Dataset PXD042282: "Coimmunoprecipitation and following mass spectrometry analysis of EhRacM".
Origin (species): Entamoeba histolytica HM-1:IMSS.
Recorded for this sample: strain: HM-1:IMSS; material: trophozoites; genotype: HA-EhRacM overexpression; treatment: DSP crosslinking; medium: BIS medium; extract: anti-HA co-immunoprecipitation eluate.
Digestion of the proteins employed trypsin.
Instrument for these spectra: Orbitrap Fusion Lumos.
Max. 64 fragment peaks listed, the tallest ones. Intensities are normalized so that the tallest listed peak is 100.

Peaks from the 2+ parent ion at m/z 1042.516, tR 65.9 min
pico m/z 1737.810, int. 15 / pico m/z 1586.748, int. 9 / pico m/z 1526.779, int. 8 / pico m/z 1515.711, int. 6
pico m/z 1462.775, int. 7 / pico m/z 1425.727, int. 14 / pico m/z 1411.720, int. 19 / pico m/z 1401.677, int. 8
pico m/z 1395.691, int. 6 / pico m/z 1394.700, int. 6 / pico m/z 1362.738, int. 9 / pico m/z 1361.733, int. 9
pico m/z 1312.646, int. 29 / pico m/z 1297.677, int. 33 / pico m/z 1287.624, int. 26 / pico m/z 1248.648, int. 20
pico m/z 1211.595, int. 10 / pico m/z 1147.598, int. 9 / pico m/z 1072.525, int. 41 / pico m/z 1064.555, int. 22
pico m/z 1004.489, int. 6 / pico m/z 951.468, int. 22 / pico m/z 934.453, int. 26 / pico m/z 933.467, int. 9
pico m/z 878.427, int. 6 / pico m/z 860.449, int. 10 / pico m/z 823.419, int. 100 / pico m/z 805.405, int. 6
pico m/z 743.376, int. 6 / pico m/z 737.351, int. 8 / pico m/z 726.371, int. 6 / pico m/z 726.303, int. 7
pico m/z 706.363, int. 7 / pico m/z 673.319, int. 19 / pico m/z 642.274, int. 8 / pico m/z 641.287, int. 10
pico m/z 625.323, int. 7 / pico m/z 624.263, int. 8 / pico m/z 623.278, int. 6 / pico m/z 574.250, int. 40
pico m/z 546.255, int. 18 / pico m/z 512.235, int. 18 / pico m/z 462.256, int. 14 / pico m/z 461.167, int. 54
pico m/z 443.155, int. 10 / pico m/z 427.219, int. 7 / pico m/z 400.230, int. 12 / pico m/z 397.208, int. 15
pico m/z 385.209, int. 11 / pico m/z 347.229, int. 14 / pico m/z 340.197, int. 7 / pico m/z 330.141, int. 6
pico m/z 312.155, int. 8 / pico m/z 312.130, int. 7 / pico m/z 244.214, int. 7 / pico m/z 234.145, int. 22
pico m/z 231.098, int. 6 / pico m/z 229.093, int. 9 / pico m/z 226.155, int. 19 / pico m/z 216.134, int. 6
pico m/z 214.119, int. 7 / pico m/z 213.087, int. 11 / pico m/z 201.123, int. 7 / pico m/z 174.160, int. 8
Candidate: [-17.0265]-QFSDLVNPKPDANNVDISK - almost certain
Chemical formula: C91H142N24O32
Bond coverage: 9 of 18
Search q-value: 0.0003
Observed mass: 2083.017 Da
Peak labels: 234.145 -> y2 +SK, 347.229 -> y3 +I, 462.256 -> y4 +D, 860.449 -> y8, 1072.525 -> y10 +PD, 1297.677 -> y12 +PK, 1411.720 -> y13 +N, 706.363 -> y13(2+), 461.167 -> b4, 574.250 -> b5 +L, 673.319 -> b6 +V, 1737.810 -> b16, 216.134 -> y2-18, 1394.700 -> y13-17, 443.155 -> b4-18, 546.255 -> a5, 340.197 -> int(NPK)
Probable co-eluting peptide: ETVNNTLTM[+15.9949]IQPTLDSYK (2+, m/z 1042.51): 231.098 -> b2, 397.208 -> y3, 512.235 -> y4, 625.323 -> y5, 726.371 -> y6, 823.419 -> y7, 1211.595 -> y10, 1312.646 -> y11, 1425.727 -> y12, 1526.779 -> y13